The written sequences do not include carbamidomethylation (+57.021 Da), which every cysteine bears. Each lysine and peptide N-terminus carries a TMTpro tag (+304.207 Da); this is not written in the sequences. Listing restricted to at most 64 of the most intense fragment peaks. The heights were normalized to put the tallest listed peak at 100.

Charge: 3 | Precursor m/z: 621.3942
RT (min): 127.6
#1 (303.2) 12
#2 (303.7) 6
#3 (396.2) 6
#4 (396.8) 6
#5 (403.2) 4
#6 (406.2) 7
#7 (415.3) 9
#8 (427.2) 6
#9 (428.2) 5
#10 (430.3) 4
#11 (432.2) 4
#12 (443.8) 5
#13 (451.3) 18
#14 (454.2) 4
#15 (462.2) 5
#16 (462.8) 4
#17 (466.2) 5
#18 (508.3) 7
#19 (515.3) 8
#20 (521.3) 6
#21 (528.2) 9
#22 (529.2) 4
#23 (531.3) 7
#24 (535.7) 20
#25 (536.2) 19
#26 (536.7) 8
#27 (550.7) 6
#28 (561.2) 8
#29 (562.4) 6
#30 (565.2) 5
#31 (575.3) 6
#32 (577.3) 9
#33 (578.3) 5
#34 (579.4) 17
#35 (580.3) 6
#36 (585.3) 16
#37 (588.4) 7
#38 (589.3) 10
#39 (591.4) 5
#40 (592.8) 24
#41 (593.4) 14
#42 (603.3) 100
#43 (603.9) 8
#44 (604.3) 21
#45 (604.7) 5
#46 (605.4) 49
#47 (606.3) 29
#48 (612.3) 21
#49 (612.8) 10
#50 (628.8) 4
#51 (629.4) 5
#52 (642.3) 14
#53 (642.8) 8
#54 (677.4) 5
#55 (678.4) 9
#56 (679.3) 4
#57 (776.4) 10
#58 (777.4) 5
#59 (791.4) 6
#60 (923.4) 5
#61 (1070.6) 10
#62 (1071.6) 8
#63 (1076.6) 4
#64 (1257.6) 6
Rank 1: AVLQAVGQLVQK [probable, 90%]
Molecular formula: C72[13C]14H150N18[15N]4O22 | Calculated monoisotopic mass: 1861.1646 Da | Mass error: -2.1 ppm | Intensity explained: 21% | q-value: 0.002 | From protein: BLOC-2 complex member HPS6 (HPS6, Q86YV9) | Position in protein: 635-646 | Organism: Homo sapiens | Order not fixed by the main ion series: A1-L3, Q4-V6, G7-Q8
Ion assignments:
#1 (303.2) 12 <?>
#2 (303.7) 6 <?>
#3 (396.2) 6 <y4²⁺>
#4 (396.8) 6 <?>
#5 (403.2) 4 <?>
#6 (406.2) 7 <?>
#7 (415.3) 9 <?>
#8 (427.2) 6 <?>
#9 (428.2) 5 <?>
#10 (430.3) 4 <?>
#11 (432.2) 4 <?>
#12 (443.8) 5 <b6²⁺>
#13 (451.3) 18 <y1>
#14 (454.2) 4 <?>
#15 (462.2) 5 <?>
#16 (462.8) 4 <?>
#17 (466.2) 5 <?>
#18 (508.3) 7 <?>
#19 (515.3) 8 <?>
#20 (521.3) 6 <?>
#21 (528.2) 9 <?>
#22 (529.2) 4 <?>
#23 (531.3) 7 <?>
#24 (535.7) 20 <?>
#25 (536.2) 19 <b8²⁺>
#26 (536.7) 8 <?>
#27 (550.7) 6 <?>
#28 (561.2) 8 <y2-H2O>
#29 (562.4) 6 <?>
#30 (565.2) 5 <?>
#31 (575.3) 6 <?>
#32 (577.3) 9 <?>
#33 (578.3) 5 <?>
#34 (579.4) 17 <y2>
#35 (580.3) 6 <y2 isotope>
#36 (585.3) 16 <?>
#37 (588.4) 7 <b3>
#38 (589.3) 10 <?>
#39 (591.4) 5 <?>
#40 (592.8) 24 <b9²⁺>
#41 (593.4) 14 <?>
#42 (603.3) 100 <?>
#43 (603.9) 8 <?>
#44 (604.3) 21 <?>
#45 (604.7) 5 <?>
#46 (605.4) 49 <?>
#47 (606.3) 29 <?>
#48 (612.3) 21 <?>
#49 (612.8) 10 <?>
#50 (628.8) 4 <?>
#51 (629.4) 5 <?>
#52 (642.3) 14 <b10²⁺>
#53 (642.8) 8 <?>
#54 (677.4) 5 <?>
#55 (678.4) 9 <y3>
#56 (679.3) 4 <y3 isotope>
#57 (776.4) 10 <?>
#58 (777.4) 5 <?>
#59 (791.4) 6 <y4>
#60 (923.4) 5 <?>
#61 (1070.6) 10 <?>
#62 (1071.6) 8 <?>
#63 (1076.6) 4 <?>
#64 (1257.6) 6 <?>

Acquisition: Species sampled: Homo sapiens. Proteolysis: trypsin. The technique used to fragment the peptides was CID. Fragments were measured at unit resolution, so match them within 0.5 m/z.